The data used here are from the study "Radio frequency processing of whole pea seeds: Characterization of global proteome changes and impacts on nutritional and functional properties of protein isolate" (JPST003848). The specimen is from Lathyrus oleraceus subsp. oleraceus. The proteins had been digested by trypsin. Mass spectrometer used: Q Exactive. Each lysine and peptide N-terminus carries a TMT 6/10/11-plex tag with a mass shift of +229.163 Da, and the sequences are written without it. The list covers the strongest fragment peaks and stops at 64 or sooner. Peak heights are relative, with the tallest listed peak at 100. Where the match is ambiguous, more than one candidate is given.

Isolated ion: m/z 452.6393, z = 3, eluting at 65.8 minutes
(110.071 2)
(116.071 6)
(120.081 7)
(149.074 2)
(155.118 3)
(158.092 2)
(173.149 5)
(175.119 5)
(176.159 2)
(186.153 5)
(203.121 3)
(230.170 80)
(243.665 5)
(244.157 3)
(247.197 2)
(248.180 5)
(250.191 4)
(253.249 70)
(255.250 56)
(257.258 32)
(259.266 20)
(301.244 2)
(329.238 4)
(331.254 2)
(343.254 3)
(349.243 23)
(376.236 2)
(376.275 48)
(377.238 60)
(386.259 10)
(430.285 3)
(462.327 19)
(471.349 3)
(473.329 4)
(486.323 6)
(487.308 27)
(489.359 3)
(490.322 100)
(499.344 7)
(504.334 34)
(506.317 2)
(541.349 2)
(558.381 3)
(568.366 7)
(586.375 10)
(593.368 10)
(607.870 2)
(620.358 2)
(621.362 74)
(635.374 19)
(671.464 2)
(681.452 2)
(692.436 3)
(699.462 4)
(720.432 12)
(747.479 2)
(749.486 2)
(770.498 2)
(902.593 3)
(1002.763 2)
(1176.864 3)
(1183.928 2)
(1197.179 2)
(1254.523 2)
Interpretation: VGLSLALKP - 0.90
Elemental formula: C58[13C]8H116N12[15N]2O15
Theoretical neutral mass: 1354.8954 Da
Precursor mass error: +0.5 ppm
Intensity explained: 17%
Backbone bonds with an ion: 8 of 8
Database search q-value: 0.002
From protein: Mitochondrial porin (KIW84_011940, A0A9D5BGC6)
Residues: 268-276
Organism: Pisum sativum
Precursor neutral mass: 1354.896 Da
Residues whose order the peaks leave open: none
Matched peaks:
116.07,y1
473.33,y2
329.24,b1
386.26,b2
499.34,b3
586.38,b4
699.46,b5
770.50,b6
568.37,b4-H2O
681.45,b5-H2O
301.24,a1
471.35,a3
558.38,a4
671.46,a5
230.17,whole tag